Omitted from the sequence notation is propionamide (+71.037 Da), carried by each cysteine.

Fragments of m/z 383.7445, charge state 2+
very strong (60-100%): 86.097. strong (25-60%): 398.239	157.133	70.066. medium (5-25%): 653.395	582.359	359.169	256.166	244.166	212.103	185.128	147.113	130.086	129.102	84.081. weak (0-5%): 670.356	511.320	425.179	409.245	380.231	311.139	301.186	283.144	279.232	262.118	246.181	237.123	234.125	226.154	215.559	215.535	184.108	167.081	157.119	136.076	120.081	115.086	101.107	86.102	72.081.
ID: LAALPGPK
P(correct): 0.99
Other candidates: none
Modified residues: none; Molecular formula: C36H63N9O9; Calculated monoisotopic mass: 765.4749 Da; Mass error: -0.6 ppm; Bond coverage: 7 of 7; Stretches of unproven order: none
Peak identities:
147.113: y1+
244.166: y2+
301.186: y3+
398.239: y4+
511.320: y5+
582.359: y6+
653.395: y7+
185.128: b2+
256.166: b3+
129.102: y1-H2O+
130.086: y1-NH3+
226.154: y2-H2O+
380.231: y4-H2O+
157.133: a2+
70.066: imm. P
84.081: imm. K-NH3
86.097: imm. L/I
101.107: imm. K

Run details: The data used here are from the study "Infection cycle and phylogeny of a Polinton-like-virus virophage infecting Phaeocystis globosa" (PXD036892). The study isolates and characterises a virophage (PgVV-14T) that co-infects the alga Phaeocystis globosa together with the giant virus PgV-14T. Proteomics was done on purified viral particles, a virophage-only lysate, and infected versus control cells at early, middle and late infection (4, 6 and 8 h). Conditions of this sample: method: Q Exactive HF. Protease for the digest: trypsin. Fragmentation technique: HCD.